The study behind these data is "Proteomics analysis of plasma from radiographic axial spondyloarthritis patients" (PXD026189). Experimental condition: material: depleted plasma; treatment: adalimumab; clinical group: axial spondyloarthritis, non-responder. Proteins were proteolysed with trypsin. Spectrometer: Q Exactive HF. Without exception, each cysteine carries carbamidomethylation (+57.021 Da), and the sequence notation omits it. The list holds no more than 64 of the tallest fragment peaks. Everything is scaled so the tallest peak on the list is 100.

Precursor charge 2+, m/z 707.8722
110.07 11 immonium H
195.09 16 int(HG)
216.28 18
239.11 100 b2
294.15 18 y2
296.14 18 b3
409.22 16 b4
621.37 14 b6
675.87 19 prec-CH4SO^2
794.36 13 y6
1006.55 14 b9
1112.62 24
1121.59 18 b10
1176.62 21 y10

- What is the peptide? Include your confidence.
  - THGLLVKQEDM[Oxidation]K (prob. 0.99)

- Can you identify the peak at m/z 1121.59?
  You are looking at b10 at m/z 1121.59, which corresponds to the first 10 residues (THGLLVKQED), charge 1+.

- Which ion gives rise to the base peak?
  The annotation at m/z 239.11 is b2, which stands for the first 2 residues (TH), charge 1+.

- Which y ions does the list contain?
  y2, y6 and y10.